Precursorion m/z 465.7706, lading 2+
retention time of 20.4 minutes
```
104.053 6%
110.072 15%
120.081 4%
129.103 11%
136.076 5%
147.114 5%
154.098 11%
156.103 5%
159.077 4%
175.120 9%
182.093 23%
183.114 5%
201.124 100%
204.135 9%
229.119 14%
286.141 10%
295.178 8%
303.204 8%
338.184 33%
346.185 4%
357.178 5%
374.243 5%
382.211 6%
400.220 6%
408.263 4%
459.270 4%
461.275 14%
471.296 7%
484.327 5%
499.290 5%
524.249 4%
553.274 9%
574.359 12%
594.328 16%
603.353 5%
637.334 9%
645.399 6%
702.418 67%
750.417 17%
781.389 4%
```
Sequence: DIGAISAVGK, 0.99
Modifications: none
Precursor mass error: +9.1 ppm
Bond coverage: 8 of 9
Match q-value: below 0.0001
Neutral mass: 929.527 Da
Ions assigned: 147.114: y(1), 204.135: y(2), 303.204: y(3), 374.243: y(4), 461.275: y(5), 574.359: y(6), 645.399: y(7), 702.418: y(8), 229.119: b(2), 286.141: b(3), 357.178: b(4), 129.103: y(1)-H2O, 201.124: a(2), 159.077: int(SA)

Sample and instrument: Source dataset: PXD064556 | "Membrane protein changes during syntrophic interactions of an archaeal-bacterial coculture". Organisms in this study: Nitratidesulfovibrio vulgaris str. Hildenborough and Methanococcus maripaludis S2. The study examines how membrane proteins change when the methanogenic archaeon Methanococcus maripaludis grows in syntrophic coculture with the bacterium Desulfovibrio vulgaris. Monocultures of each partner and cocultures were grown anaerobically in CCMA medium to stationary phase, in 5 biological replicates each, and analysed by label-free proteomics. Experimental condition: material: whole cells; medium: CCMA medium, anaerobic, 37 °C; time: stationary phase. Peptides were produced with trypsin as the protease. Fragment spectra were generated by HCD and measured on Orbitrap Exploris 480.